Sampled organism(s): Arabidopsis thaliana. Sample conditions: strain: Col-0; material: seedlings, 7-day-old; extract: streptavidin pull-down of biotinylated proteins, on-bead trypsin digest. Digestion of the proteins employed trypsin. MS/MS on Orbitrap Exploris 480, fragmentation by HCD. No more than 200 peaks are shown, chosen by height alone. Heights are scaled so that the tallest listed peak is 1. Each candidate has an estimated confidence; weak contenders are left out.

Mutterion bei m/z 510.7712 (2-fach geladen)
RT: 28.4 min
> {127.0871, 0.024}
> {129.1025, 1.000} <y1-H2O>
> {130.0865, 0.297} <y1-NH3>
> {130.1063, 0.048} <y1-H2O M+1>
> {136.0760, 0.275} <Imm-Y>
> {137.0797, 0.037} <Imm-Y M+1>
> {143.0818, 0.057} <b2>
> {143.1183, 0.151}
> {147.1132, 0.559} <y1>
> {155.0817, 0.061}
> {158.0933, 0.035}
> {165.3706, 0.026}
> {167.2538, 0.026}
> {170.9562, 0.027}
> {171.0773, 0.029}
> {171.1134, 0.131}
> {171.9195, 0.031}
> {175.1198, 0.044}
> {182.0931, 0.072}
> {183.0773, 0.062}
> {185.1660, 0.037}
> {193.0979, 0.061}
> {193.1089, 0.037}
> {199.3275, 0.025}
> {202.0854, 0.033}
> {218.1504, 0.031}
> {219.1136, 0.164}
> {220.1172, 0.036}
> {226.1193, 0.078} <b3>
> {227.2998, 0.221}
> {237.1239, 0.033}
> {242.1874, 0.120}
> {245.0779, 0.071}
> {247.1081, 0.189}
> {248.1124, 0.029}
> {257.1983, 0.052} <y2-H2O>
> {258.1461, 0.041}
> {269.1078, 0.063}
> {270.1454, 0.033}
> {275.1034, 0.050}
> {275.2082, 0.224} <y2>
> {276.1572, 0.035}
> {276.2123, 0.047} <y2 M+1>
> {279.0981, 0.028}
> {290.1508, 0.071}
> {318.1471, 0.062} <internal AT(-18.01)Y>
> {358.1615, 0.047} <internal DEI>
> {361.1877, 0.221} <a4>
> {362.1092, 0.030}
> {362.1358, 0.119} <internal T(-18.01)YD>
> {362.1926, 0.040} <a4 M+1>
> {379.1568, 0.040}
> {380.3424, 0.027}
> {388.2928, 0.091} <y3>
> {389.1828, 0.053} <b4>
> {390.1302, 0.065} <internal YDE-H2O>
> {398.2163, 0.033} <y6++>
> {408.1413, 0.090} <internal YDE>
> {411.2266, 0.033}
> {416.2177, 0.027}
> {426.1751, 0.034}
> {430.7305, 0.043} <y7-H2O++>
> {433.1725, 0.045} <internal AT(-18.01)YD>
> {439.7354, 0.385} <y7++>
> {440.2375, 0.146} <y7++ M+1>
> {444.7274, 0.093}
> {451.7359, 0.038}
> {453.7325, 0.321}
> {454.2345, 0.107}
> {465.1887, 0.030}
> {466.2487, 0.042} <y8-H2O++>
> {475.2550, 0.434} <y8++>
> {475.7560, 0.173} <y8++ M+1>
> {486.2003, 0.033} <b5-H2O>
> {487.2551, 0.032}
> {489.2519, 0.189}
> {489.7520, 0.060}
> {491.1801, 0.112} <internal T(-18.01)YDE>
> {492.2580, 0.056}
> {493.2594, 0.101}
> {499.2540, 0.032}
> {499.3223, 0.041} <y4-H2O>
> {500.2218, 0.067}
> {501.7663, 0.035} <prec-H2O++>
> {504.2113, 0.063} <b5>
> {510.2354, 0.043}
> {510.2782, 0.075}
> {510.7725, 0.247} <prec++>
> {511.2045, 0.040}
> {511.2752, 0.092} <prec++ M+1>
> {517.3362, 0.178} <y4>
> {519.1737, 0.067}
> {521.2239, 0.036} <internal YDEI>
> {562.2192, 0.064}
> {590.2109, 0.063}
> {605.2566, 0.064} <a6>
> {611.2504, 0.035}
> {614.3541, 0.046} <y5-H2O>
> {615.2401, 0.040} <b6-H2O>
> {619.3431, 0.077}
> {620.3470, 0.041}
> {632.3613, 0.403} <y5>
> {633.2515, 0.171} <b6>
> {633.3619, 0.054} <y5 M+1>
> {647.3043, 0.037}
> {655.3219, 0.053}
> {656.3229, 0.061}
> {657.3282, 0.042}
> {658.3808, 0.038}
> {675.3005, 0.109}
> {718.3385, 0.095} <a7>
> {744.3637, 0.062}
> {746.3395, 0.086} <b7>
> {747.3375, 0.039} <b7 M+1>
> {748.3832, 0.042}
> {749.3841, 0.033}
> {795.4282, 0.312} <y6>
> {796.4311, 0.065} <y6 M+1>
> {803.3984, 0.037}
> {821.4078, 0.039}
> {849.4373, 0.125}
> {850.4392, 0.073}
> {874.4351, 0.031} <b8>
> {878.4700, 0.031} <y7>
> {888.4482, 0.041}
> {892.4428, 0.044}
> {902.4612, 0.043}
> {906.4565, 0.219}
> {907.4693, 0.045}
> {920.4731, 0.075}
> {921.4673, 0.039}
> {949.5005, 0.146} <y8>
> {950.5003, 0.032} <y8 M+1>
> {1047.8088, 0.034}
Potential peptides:
#1 AAT(-18.01)YDEIKK: 0.90
Formula: C46H73N11O15
Stretches of unproven order: none